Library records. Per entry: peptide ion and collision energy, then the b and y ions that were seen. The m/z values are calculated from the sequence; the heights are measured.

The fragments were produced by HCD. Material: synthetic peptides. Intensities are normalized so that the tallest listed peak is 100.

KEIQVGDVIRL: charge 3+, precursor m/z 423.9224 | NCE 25
m_z: 132.102 relInt: 6 id: y1
m_z: 201.147 relInt: 1 id: y3(2+)
m_z: 250.147 relInt: 22 id: b4(2+)
m_z: 250.681 relInt: 13 id: y4(2+)
m_z: 258.145 relInt: 3 id: b2
m_z: 288.203 relInt: 19 id: y2
m_z: 299.682 relInt: 8 id: b5(2+)
m_z: 308.195 relInt: 3 id: y5(2+)
m_z: 328.192 relInt: 7 id: b6(2+)
m_z: 336.706 relInt: 4 id: y6(2+)
m_z: 371.229 relInt: 15 id: b3
m_z: 385.706 relInt: 3 id: b7(2+)
m_z: 386.240 relInt: 10 id: y7(2+)
m_z: 401.287 relInt: 85 id: y3
m_z: 499.287 relInt: 100 id: b4
m_z: 500.355 relInt: 45 id: y4
m_z: 569.833 relInt: 2 id: b10(2+)
m_z: 598.356 relInt: 16 id: b5
m_z: 615.382 relInt: 61 id: y5
m_z: 655.377 relInt: 6 id: b6
m_z: 672.404 relInt: 96 id: y6
m_z: 770.404 relInt: 28 id: b7
m_z: 869.473 relInt: 2 id: b8

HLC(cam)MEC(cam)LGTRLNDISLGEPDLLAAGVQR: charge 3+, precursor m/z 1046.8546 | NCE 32
m_z: 175.119 relInt: 21 id: y1
m_z: 251.150 relInt: 100 id: b2
m_z: 303.178 relInt: 4 id: y2
m_z: 411.181 relInt: 8 id: b3
m_z: 459.267 relInt: 7 id: y4
m_z: 520.298 relInt: 6 id: y10(2+)
m_z: 530.305 relInt: 10 id: y5
m_z: 542.221 relInt: 4 id: b4
m_z: 601.342 relInt: 16 id: y6
m_z: 671.264 relInt: 8 id: b5
m_z: 714.426 relInt: 10 id: y7
m_z: 800.855 relInt: 26 id: b13(2+)
m_z: 827.510 relInt: 35 id: y8
m_z: 857.397 relInt: 7 id: b14(2+)
m_z: 900.913 relInt: 10 id: b15(2+)
m_z: 942.537 relInt: 4 id: y9
m_z: 985.966 relInt: 7 id: b17(2+)
m_z: 1039.589 relInt: 56 id: y10
m_z: 1050.487 relInt: 10 id: b18(2+)
m_z: 1168.632 relInt: 5 id: y11
m_z: 1225.654 relInt: 20 id: y12
m_z: 1234.650 relInt: 7 id: y23(2+)
m_z: 1299.171 relInt: 4 id: y24(2+)
m_z: 1338.738 relInt: 5 id: y13
m_z: 1364.692 relInt: 4 id: y25(2+)
m_z: 1425.770 relInt: 10 id: y14
m_z: 1538.854 relInt: 11 id: y15

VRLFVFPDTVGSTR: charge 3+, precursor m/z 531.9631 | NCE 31
m_z: 175.119 relInt: 4 id: y1
m_z: 256.177 relInt: 2 id: b2
m_z: 258.668 relInt: 1 id: b4(2+)
m_z: 260.148 relInt: 3 id: y5(2+)
m_z: 276.167 relInt: 2 id: y2
m_z: 308.202 relInt: 2 id: b5(2+)
m_z: 310.672 relInt: 1 id: y6(2+)
m_z: 363.199 relInt: 7 id: y3
m_z: 369.261 relInt: 1 id: b3
m_z: 381.737 relInt: 2 id: b6(2+)
m_z: 416.712 relInt: 48 id: y8(2+)
m_z: 420.220 relInt: 100 id: y4
m_z: 430.263 relInt: 1 id: b7(2+)
m_z: 487.777 relInt: 1 id: b8(2+)
m_z: 490.246 relInt: 6 id: y9(2+)
m_z: 516.329 relInt: 17 id: b4
m_z: 519.289 relInt: 32 id: y5
m_z: 538.300 relInt: 4 id: b9(2+)
m_z: 615.398 relInt: 91 id: b5
m_z: 620.336 relInt: 43 id: y6
m_z: 735.363 relInt: 33 id: y7
m_z: 747.907 relInt: 1 id: y13(2+)
m_z: 762.466 relInt: 98 id: b6
m_z: 832.416 relInt: 58 id: y8
m_z: 974.546 relInt: 15 id: b8
m_z: 979.484 relInt: 2 id: y9
m_z: 1075.594 relInt: 10 id: b9

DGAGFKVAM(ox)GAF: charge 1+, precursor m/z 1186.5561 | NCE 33
m_z: 166.086 relInt: 2 id: y1
m_z: 173.056 relInt: 2 id: b2
m_z: 244.093 relInt: 10 id: b3
m_z: 301.114 relInt: 35 id: b4
m_z: 441.180 relInt: 3 id: y4
m_z: 448.183 relInt: 54 id: b5
m_z: 512.217 relInt: 3 id: y5
m_z: 576.278 relInt: 27 id: b6
m_z: 611.286 relInt: 2 id: y6
m_z: 675.346 relInt: 100 id: b7
m_z: 739.381 relInt: 12 id: y7
m_z: 746.383 relInt: 46 id: b8
m_z: 886.449 relInt: 10 id: y8
m_z: 893.419 relInt: 8 id: b9
m_z: 1014.508 relInt: 2 id: y10
m_z: 1021.477 relInt: 6 id: b11
m_z: 1071.529 relInt: 8 id: y11

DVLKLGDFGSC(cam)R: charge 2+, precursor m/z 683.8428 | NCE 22
m_z: 175.119 relInt: 3 id: y1
m_z: 215.103 relInt: 28 id: b2
m_z: 328.187 relInt: 27 id: b3
m_z: 335.150 relInt: 1 id: y2
m_z: 422.182 relInt: 2 id: y3
m_z: 456.282 relInt: 19 id: b4
m_z: 479.203 relInt: 9 id: y4
m_z: 520.253 relInt: 50 id: y9(2+)
m_z: 569.366 relInt: 45 id: b5
m_z: 576.795 relInt: 58 id: y10(2+)
m_z: 741.298 relInt: 8 id: y6
m_z: 741.414 relInt: 45 id: b7
m_z: 798.320 relInt: 100 id: y7
m_z: 888.483 relInt: 2 id: b8
m_z: 911.404 relInt: 84 id: y8
m_z: 945.504 relInt: 1 id: b9
m_z: 1039.499 relInt: 22 id: y9
m_z: 1152.583 relInt: 5 id: y10
m_z: 1192.567 relInt: 2 id: b11

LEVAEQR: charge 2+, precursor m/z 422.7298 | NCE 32
m_z: 175.119 relInt: 10 id: y1
m_z: 243.134 relInt: 43 id: b2
m_z: 252.132 relInt: 1 id: y4(2+)
m_z: 303.178 relInt: 21 id: y2
m_z: 342.202 relInt: 2 id: b3
m_z: 432.220 relInt: 12 id: y3
m_z: 503.257 relInt: 50 id: y4
m_z: 602.326 relInt: 100 id: y5
m_z: 731.368 relInt: 32 id: y6

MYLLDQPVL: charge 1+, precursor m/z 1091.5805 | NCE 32
m_z: 231.170 relInt: 13 id: y2
m_z: 295.111 relInt: 100 id: b2
m_z: 328.223 relInt: 55 id: y3
m_z: 408.195 relInt: 97 id: b3
m_z: 456.282 relInt: 4 id: y4
m_z: 521.279 relInt: 12 id: b4
m_z: 636.306 relInt: 21 id: b5
m_z: 764.365 relInt: 7 id: b6

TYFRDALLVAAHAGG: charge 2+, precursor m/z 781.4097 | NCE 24
m_z: 341.157 relInt: 28 id: y4
m_z: 412.187 relInt: 11 id: b3
m_z: 412.194 relInt: 11 id: y5
m_z: 483.231 relInt: 21 id: y6
m_z: 490.764 relInt: 3 id: b8(2+)
m_z: 540.298 relInt: 7 id: b9(2+)
m_z: 575.816 relInt: 10 id: b10(2+)
m_z: 575.820 relInt: 10 id: y12(2+)
m_z: 582.299 relInt: 8 id: y7
m_z: 611.335 relInt: 2 id: b11(2+)
m_z: 649.354 relInt: 4 id: y13(2+)
m_z: 679.864 relInt: 71 id: b12(2+)
m_z: 683.315 relInt: 2 id: b5
m_z: 695.383 relInt: 6 id: y8
m_z: 715.383 relInt: 100 id: b13(2+)
m_z: 743.894 relInt: 27 id: b14(2+)
m_z: 867.436 relInt: 5 id: b7
m_z: 879.505 relInt: 2 id: y10
m_z: 980.520 relInt: 11 id: b8
m_z: 1079.588 relInt: 21 id: b9
m_z: 1150.625 relInt: 15 id: b10
m_z: 1150.633 relInt: 15 id: y12
m_z: 1221.663 relInt: 47 id: b11

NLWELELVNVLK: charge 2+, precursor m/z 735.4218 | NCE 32
m_z: 147.113 relInt: 94 id: y1
m_z: 228.134 relInt: 100 id: b2
m_z: 260.197 relInt: 75 id: y2
m_z: 359.265 relInt: 19 id: y3
m_z: 414.214 relInt: 72 id: b3
m_z: 473.308 relInt: 67 id: y4
m_z: 543.256 relInt: 19 id: b4
m_z: 572.377 relInt: 42 id: y5
m_z: 656.340 relInt: 12 id: b5
m_z: 685.461 relInt: 40 id: y6
m_z: 785.383 relInt: 8 id: b6
m_z: 814.503 relInt: 58 id: y7
m_z: 927.587 relInt: 83 id: y8
m_z: 997.535 relInt: 6 id: b8
m_z: 1056.630 relInt: 72 id: y9
m_z: 1242.709 relInt: 44 id: y10

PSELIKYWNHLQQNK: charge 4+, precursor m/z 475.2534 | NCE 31
m_z: 131.081 relInt: 2 id: y2(2+)
m_z: 147.113 relInt: 28 id: y1
m_z: 185.092 relInt: 23 id: b2
m_z: 259.140 relInt: 1 id: y4(2+)
m_z: 261.156 relInt: 18 id: y2
m_z: 314.135 relInt: 54 id: b3
m_z: 315.682 relInt: 7 id: y5(2+)
m_z: 384.212 relInt: 17 id: y6(2+)
m_z: 389.214 relInt: 13 id: y3
m_z: 410.872 relInt: 8 id: y9(3+)
m_z: 416.234 relInt: 6 id: b7(2+)
m_z: 423.552 relInt: 15 id: b10(3+)
m_z: 427.219 relInt: 94 id: b4
m_z: 441.233 relInt: 18 id: y7(2+)
m_z: 453.570 relInt: 13 id: y10(3+)
m_z: 461.247 relInt: 7 id: b11(3+)
m_z: 491.265 relInt: 3 id: y11(3+)
m_z: 503.933 relInt: 6 id: b12(3+)
m_z: 517.273 relInt: 34 id: y4
m_z: 528.960 relInt: 18 id: y12(3+)
m_z: 534.273 relInt: 42 id: y8(2+)
m_z: 540.303 relInt: 26 id: b5
m_z: 546.619 relInt: 5 id: b13(3+)
m_z: 566.295 relInt: 21 id: b9(2+)
m_z: 571.974 relInt: 12 id: y13(3+)
m_z: 600.985 relInt: 98 id: y14(3+)
m_z: 615.804 relInt: 100 id: y9(2+)
m_z: 630.357 relInt: 34 id: y5
m_z: 634.825 relInt: 18 id: b10(2+)
m_z: 668.398 relInt: 5 id: b6
m_z: 679.852 relInt: 46 id: y10(2+)
m_z: 691.367 relInt: 4 id: b11(2+)
m_z: 736.394 relInt: 20 id: y11(2+)
m_z: 755.396 relInt: 9 id: b12(2+)
m_z: 767.416 relInt: 13 id: y6
m_z: 792.936 relInt: 14 id: y12(2+)
m_z: 881.459 relInt: 12 id: y7
m_z: 1067.538 relInt: 3 id: y8
m_z: 1230.601 relInt: 3 id: y9

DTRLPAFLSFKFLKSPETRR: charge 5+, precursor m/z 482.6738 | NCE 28
m_z: 175.119 relInt: 10 id: y1
m_z: 216.638 relInt: 11 id: y3(2+)
m_z: 292.164 relInt: 18 id: b5(2+)
m_z: 327.682 relInt: 9 id: b6(2+)
m_z: 329.685 relInt: 3 id: y5(2+)
m_z: 373.183 relInt: 8 id: b3
m_z: 401.216 relInt: 4 id: b7(2+)
m_z: 421.251 relInt: 12 id: y10(3+)
m_z: 426.240 relInt: 5 id: b11(3+)
m_z: 437.249 relInt: 9 id: y7(2+)
m_z: 470.273 relInt: 17 id: y11(3+)
m_z: 486.267 relInt: 28 id: b4
m_z: 493.791 relInt: 13 id: y8(2+)
m_z: 499.284 relInt: 100 id: y12(3+)
m_z: 536.979 relInt: 74 id: y13(3+)
m_z: 567.325 relInt: 31 id: y9(2+)
m_z: 586.002 relInt: 56 id: y14(3+)
m_z: 609.681 relInt: 22 id: y15(3+)
m_z: 631.372 relInt: 17 id: y10(2+)
m_z: 642.032 relInt: 11 id: y16(3+)
m_z: 654.357 relInt: 45 id: b6
m_z: 704.907 relInt: 6 id: y11(2+)
m_z: 748.423 relInt: 23 id: y12(2+)
m_z: 801.425 relInt: 23 id: b7
m_z: 804.965 relInt: 7 id: y13(2+)

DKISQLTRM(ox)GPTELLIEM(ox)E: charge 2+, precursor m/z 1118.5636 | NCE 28
m_z: 148.060 relInt: 4 id: y1
m_z: 244.129 relInt: 10 id: b2
m_z: 295.096 relInt: 39 id: y2
m_z: 357.213 relInt: 10 id: b3
m_z: 424.138 relInt: 32 id: y3
m_z: 444.245 relInt: 3 id: b4
m_z: 537.222 relInt: 21 id: y4
m_z: 572.304 relInt: 4 id: b5
m_z: 650.307 relInt: 17 id: y5
m_z: 685.388 relInt: 7 id: b6
m_z: 737.372 relInt: 14 id: b13(2+)
m_z: 763.391 relInt: 12 id: y6
m_z: 793.914 relInt: 55 id: b14(2+)
m_z: 850.456 relInt: 100 id: b15(2+)
m_z: 906.998 relInt: 55 id: b16(2+)
m_z: 942.537 relInt: 11 id: b8
m_z: 971.519 relInt: 62 id: b17(2+)
m_z: 1045.037 relInt: 32 id: b18(2+)
m_z: 1061.050 relInt: 58 id: y18(2+)
m_z: 1089.572 relInt: 7 id: b9
m_z: 1090.534 relInt: 14 id: y9
m_z: 1473.737 relInt: 7 id: b13

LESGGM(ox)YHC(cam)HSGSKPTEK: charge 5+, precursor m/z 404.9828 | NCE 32
m_z: 147.113 relInt: 47 id: y1
m_z: 237.632 relInt: 54 id: y4(2+)
m_z: 243.134 relInt: 39 id: b2
m_z: 373.706 relInt: 25 id: y7(2+)
m_z: 377.203 relInt: 30 id: y3
m_z: 377.513 relInt: 12 id: y10(3+)
m_z: 417.222 relInt: 24 id: y8(2+)
m_z: 423.200 relInt: 38 id: y11(3+)
m_z: 474.256 relInt: 99 id: y4
m_z: 477.554 relInt: 31 id: y12(3+)
m_z: 485.751 relInt: 20 id: y9(2+)
m_z: 526.566 relInt: 16 id: y13(3+)
m_z: 545.573 relInt: 61 id: y14(3+)
m_z: 564.580 relInt: 100 id: y15(3+)
m_z: 565.767 relInt: 42 id: y10(2+)
m_z: 593.591 relInt: 29 id: y16(3+)
m_z: 634.296 relInt: 64 id: y11(2+)
m_z: 715.828 relInt: 68 id: y12(2+)
m_z: 746.404 relInt: 36 id: y7
m_z: 833.436 relInt: 26 id: y8
m_z: 970.495 relInt: 14 id: y9

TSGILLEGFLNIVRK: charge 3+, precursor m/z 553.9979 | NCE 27
m_z: 147.113 relInt: 5 id: y1
m_z: 189.087 relInt: 24 id: b2
m_z: 246.108 relInt: 14 id: b3
m_z: 303.214 relInt: 5 id: y2
m_z: 359.193 relInt: 8 id: b4
m_z: 402.282 relInt: 4 id: y3
m_z: 473.795 relInt: 9 id: y8(2+)
m_z: 515.366 relInt: 3 id: y4
m_z: 538.317 relInt: 11 id: y9(2+)
m_z: 594.859 relInt: 26 id: y10(2+)
m_z: 629.409 relInt: 7 id: y5
m_z: 651.401 relInt: 75 id: y11(2+)
m_z: 707.943 relInt: 17 id: y12(2+)
m_z: 736.453 relInt: 100 id: y13(2+)
m_z: 742.493 relInt: 4 id: y6
m_z: 779.969 relInt: 32 id: y14(2+)
m_z: 946.583 relInt: 10 id: y8
m_z: 1075.626 relInt: 10 id: y9